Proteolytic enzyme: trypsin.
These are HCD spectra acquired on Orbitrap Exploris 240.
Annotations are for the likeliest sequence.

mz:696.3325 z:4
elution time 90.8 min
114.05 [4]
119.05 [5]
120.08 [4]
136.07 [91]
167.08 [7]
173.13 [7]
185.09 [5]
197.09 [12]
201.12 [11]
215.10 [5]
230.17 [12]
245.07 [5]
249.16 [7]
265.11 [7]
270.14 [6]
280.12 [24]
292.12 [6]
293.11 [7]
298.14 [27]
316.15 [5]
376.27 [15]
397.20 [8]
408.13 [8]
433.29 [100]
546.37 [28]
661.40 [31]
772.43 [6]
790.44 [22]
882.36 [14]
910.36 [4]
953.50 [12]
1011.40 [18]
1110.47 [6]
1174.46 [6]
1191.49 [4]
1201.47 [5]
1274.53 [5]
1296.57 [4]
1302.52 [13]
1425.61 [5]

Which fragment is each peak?
376.27 = y1 +K[TMT6plex]; 433.29 = y2 +G; 546.37 = y3 +I; 661.40 = y4 +D; 790.44 = y5 +E; 953.50 = y6 +Y; 114.05 = b1 +[Acetyl]-A; 215.10 = b2 +T; 316.15 = b3 +T; 1296.57 = b11; 1425.61 = b12 +E; 772.43 = y5-H2O; 197.09 = b2-H2O; 298.14 = b3-H2O; 397.20 = b4-H2O; 1110.47 = b18-NH3^2+; 173.13 = int TV-CO; 201.12 = int TV; 245.07 = int DE; 265.11 = int EY-CO; 292.12 = int YQ; 293.11 = int EY; 408.13 = int DEY; 120.08 = Imm-F; 136.07 = Imm-Y; 230.17 = whole tag

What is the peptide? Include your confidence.
[Acetyl]-ATTVTC[Carbamidomethyl]TRFTDEYQLYEDIGK[TMT6plex]
Confidence: very high, 99%
Could also be: none in contention

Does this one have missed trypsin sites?
1, on the C-terminal side of R8.

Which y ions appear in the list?
y1, y2, y3, y4, y5 and y6.

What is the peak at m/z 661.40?
m/z 661.40: y4, the last 4 residues (DIGK), charge 1+.

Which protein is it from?
Calcium/calmodulin-dependent protein kinase type II subunit beta (Camk2b, P28652), residues 2 to 22.